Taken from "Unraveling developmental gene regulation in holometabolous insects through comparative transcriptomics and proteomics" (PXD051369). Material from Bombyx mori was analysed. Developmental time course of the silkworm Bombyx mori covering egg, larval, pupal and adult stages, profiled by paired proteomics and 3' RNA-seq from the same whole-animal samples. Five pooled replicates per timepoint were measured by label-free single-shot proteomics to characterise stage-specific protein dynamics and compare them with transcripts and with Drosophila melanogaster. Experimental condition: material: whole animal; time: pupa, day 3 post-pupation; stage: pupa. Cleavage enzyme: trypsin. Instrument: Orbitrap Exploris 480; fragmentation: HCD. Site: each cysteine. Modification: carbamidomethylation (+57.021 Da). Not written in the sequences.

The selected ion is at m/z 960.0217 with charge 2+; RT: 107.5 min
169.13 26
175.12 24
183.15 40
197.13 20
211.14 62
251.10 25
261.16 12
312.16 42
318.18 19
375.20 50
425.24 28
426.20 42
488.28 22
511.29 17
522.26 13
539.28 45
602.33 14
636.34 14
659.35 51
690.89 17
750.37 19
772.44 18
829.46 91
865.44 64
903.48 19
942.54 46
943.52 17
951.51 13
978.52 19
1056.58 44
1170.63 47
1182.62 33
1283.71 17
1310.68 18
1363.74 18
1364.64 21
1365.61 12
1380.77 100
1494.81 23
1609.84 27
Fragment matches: y14 (1380.77), y9 (829.46), b2 (211.14), y7 (659.35), y4 (375.20), y12 (1170.63), y10 (942.54), b5 (539.28), y11 (1056.58), internal-PVD (312.16), internal-PVDN (426.20), a2 (183.15), b4 (425.24), y16 (1609.84), internal-PV-CO (169.13), y15 (1494.81), y5 (488.28), internal-PV (197.13), y18(2+) (903.48), y3 (318.18), y14-NH3 (1363.74), y8 (772.44), y14(2+) (690.89), y13 (1283.71), a5 (511.29), b6 (636.34), y6 (602.33), parent-NH3(2+) (951.51), b5-NH3 (522.26), y2 (261.16)
Peptide call: LPVDNPLNNLGLGNLGGNK
Certainty: secure
Precursor error: +0.8 ppm | Share of listed intensity explained: 80% | Cleavages seen: 17 of 18 | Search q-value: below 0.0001 | Protein match: Carboxylesterase (732947, Q1HQ05) | Precursor neutral mass: 1918.029 Da